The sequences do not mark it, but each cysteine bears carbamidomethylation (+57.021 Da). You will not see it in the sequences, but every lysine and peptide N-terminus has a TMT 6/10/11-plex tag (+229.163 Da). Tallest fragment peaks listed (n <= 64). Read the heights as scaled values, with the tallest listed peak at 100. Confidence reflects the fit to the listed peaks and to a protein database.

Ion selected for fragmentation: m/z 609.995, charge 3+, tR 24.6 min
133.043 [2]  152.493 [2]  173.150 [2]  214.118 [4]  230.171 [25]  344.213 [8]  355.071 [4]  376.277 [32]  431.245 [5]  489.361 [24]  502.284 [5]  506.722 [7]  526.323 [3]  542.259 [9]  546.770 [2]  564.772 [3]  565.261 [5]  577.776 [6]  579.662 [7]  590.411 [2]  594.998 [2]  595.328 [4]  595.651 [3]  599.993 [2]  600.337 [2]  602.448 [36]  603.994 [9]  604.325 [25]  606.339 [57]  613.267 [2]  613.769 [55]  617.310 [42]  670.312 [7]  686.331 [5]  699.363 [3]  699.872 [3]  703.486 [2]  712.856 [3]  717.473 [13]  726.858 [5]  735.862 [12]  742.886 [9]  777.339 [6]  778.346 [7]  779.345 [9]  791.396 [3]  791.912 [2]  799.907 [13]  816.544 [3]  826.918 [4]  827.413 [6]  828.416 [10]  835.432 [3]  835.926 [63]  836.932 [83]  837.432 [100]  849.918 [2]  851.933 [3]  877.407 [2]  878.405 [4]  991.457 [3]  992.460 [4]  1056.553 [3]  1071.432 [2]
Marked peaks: -
Top candidate: unidentified
Neutral mass: 1826.963 Da

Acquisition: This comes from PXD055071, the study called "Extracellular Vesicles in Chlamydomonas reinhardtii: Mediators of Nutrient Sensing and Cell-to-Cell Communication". Biological source: Chlamydomonas reinhardtii. Sample conditions: material: extracellular vesicles from culture medium. Proteolysis: trypsin. Mass spectrometer Orbitrap Fusion, fragmentation HCD.